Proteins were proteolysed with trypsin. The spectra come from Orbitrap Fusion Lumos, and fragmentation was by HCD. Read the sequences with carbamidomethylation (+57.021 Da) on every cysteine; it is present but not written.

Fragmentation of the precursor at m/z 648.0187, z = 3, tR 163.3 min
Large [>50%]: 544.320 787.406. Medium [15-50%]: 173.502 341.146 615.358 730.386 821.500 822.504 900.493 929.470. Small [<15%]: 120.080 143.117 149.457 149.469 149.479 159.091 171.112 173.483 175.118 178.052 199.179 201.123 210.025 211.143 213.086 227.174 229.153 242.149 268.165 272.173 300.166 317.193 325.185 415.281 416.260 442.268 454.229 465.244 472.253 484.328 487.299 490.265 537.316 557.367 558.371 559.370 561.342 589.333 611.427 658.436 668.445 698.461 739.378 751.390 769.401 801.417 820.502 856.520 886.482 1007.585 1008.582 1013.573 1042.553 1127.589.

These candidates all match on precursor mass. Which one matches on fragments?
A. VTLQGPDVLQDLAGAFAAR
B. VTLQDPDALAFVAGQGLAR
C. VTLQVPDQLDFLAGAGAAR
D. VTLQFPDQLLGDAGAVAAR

Pick D, VTLQFPDQLLGDAGAVAAR. Matched b and y ions by option: 4 for A, 5 for B, 4 for C and 16 for D.

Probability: 0.99
Peaks accounted for: 787.406 (y9), 544.320 (y6), 615.358 (y7), 900.493 (y10), 929.470 (b8), 730.386 (y8), 341.146 (internal-PDQ), 1042.553 (b9), 416.260 (y4), 589.333 (b5), 171.112 (internal-LG), 175.118 (y1), 487.299 (y5), 213.086 (internal-PD), 120.080 (F immonium), 242.149 (internal-LQ), 442.268 (b4), 454.229 (internal-PDQL), 201.123 (b2), 317.193 (y3), 143.117 (internal-LG-CO), 199.179 (internal-LL-CO), 490.265 (internal-TLQF), 769.401 (y9-H2O), 300.166 (y3-NH3), 227.174 (internal-LL), 1013.573 (y11), 801.417 (b7), 561.342 (a5)